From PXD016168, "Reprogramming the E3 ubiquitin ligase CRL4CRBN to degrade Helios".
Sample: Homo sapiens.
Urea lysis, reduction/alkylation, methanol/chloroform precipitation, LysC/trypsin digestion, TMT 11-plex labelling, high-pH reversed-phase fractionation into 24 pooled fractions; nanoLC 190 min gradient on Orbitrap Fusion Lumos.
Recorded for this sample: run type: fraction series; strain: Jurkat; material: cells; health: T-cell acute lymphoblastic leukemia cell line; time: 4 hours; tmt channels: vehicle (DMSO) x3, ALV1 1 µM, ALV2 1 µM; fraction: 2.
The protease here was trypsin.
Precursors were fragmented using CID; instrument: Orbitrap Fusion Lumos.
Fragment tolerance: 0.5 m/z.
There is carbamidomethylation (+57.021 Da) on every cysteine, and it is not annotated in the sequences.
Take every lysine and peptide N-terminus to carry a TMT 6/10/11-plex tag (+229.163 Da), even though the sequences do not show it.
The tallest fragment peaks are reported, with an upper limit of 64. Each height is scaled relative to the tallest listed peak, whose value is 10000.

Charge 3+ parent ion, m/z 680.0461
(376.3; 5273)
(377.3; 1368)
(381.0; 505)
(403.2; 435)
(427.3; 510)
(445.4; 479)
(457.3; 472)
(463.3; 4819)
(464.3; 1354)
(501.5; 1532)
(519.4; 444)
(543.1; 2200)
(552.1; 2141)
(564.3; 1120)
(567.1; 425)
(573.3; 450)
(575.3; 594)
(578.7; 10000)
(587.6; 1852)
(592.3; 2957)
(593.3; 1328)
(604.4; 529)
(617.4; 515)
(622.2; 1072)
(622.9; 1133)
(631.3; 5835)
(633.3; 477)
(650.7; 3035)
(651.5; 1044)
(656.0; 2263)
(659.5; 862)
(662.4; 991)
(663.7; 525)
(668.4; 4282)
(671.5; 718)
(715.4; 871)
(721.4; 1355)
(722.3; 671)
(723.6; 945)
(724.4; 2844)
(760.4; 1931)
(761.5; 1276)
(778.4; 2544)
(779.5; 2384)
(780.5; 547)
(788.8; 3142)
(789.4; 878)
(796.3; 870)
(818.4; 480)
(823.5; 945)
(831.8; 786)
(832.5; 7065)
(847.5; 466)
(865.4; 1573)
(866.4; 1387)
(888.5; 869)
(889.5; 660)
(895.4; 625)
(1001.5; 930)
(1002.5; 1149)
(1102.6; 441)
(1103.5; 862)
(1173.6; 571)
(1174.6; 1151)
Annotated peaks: y1 +K (376.3); y2 +S (463.3); y3 +E (592.3); y4 +E (721.4); y5 +G (778.4); y6 +S (865.4); y8^2+ +TA (519.4); b2 +NI (457.3); b3 +F (604.4); b5 +GV (760.4); b6 +Q (888.5); b7 +L (1001.5); b7^2+ (501.5); b8 +T (1102.6); b8^2+ (552.1); b9 +A (1173.6); b9^2+ (587.6); b10^2+ +S (631.3); b11^2+ +G (659.5); b13^2+ +EE (788.8); y2-H2O (445.4); y3-NH3 (575.3); y6-H2O (847.5); y1 isotope (377.3); y2 isotope (464.3); y3 isotope (593.3); y4 isotope (722.3)
Peptide matches:
  NIFGVQLTASGEESK - 0.99
Modifications: only the fixed ones | Precursor error: +0.8 ppm | Share of listed intensity explained: 45% | Bonds covered: 12 of 14 | Measured neutral mass: 2037.116 Da | Order not fixed by the main ion series: N1-I2, G4-V5